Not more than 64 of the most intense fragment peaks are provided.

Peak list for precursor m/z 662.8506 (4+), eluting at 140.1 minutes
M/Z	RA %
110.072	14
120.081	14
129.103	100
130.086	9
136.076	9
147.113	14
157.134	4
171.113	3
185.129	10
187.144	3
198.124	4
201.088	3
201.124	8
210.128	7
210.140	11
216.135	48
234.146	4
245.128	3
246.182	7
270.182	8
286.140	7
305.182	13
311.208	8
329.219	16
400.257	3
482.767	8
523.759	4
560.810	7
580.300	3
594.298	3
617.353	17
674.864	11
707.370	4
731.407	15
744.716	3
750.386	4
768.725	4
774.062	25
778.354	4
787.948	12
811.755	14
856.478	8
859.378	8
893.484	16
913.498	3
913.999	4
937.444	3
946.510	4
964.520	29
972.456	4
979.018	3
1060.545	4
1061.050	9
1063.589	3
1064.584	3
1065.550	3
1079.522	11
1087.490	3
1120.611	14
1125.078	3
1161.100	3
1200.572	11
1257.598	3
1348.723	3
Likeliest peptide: SKIAEYMNHLIDIGVAGFRIDASK (confidence 0.45) / SKIAEYMNHLIDIGVAGFRLDASK (confidence 0.45)
The sequence fits with Ile and with Leu.
Measured neutral mass: 2647.373 Da
Ion assignments, taking the likeliest candidate:
110.072  immonium H
120.081  immonium F
129.103  y1-H2O
130.086  y1-NH3
136.076  immonium Y
147.113  y1
157.134  internal IA-CO
171.113  internal IG
185.129  internal IA
198.124  b2-H2O
201.088  internal AE
216.135  b2
234.146  y2
270.182  internal IGV
286.140  internal DIG
305.182  y3
311.208  b3-H2O
329.219  b3
400.257  b4
482.767  y9++
560.810  y11++
594.298  b10++
617.353  y12++
674.864  y13++
707.370  y19+++
731.407  y14++
750.386  y20+++
774.062  y21+++
787.948  y15++
811.755  y22+++
856.478  y16++
893.484  y8
913.498  y17++
913.999  y17++ isotope
937.444  b8
946.510  y9-H2O
964.520  y9
979.018  y18++
1060.545  y19++
1061.050  y19++ isotope
1063.589  y10
1064.584  y10 isotope
1120.611  y11
1125.078  y20++
1348.723  y13

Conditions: Source organism: Homo sapiens. Conditions of this sample: material: stimulated saliva; extract: LysC and trypsin digest; method: nano-LC C18 reversed phase, Q Exactive HF, top12 DDA HCD. Enzyme: trypsin. Peptides were fragmented with HCD.